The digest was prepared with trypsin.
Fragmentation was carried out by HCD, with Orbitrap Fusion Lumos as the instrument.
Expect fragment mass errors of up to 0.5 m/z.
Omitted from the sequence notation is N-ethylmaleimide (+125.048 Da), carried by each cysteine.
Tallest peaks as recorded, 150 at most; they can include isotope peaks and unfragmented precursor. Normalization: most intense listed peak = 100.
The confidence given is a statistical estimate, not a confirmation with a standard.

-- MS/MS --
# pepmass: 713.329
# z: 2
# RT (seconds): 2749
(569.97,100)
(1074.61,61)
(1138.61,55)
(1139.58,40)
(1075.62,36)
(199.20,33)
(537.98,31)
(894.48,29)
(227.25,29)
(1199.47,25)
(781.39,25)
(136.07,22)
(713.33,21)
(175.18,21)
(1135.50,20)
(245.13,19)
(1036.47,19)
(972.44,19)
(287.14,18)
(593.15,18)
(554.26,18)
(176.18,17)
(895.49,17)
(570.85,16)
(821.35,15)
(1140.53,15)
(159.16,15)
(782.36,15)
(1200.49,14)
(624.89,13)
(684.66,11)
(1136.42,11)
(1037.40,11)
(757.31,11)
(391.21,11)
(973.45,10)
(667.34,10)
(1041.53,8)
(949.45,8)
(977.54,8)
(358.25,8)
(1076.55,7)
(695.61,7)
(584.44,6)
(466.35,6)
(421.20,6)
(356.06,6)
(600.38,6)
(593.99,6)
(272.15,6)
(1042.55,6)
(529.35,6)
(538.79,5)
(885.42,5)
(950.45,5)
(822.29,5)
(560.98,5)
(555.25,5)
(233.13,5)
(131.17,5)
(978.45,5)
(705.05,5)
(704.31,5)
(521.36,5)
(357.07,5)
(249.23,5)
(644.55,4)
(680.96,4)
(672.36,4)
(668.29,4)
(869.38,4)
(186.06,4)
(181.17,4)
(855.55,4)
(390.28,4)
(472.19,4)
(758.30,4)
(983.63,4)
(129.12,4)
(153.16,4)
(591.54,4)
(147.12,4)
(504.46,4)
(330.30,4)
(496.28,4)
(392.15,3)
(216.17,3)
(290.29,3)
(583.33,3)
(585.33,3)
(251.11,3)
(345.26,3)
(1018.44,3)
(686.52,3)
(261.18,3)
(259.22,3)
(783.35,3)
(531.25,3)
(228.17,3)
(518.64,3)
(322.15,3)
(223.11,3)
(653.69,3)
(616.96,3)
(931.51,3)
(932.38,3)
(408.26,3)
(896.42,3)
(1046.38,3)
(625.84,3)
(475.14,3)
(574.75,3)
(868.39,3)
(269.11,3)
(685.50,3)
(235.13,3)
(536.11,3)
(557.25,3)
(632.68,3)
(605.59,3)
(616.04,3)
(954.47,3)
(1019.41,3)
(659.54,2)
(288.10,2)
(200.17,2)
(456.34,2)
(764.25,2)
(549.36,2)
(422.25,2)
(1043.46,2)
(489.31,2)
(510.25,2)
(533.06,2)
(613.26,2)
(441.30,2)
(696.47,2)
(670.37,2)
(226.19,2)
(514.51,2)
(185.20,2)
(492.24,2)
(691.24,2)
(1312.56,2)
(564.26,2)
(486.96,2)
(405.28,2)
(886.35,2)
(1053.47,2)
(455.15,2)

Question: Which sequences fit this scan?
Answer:
  ILYSQCGDVM[Oxidation]R, probability 99%

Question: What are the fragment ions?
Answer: [(136.07, "immonium Y"), (175.18, "y(1)"), (199.20, "a(2)"), (227.25, "b(2)"), (322.15, "y(2)"), (390.28, "b(3)"), (421.20, "y(3)"), (422.25, "y(3) isotope"), (821.35, "y(6)"), (822.29, "y(6) isotope"), (949.45, "y(7)"), (950.45, "y(7) isotope"), (1018.44, "y(8)-H2O"), (1036.47, "y(8)"), (1037.40, "y(8) isotope"), (1199.47, "y(9)"), (1200.49, "y(9) isotope"), (1312.56, "y(10)")]

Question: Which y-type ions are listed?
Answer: y1, y2, y3, y6, y7, y8, y9 and y10.

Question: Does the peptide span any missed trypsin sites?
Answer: No missed cleavages.

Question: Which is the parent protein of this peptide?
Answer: Myosin light chain 6B (MYL6B, P14649, Homo sapiens), residues 84 to 94; number of other genes with the same peptide: 2.

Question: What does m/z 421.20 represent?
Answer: The ion y(3) gives the peak at m/z 421.20; it corresponds to the last 3 residues (VMR), charge 1+.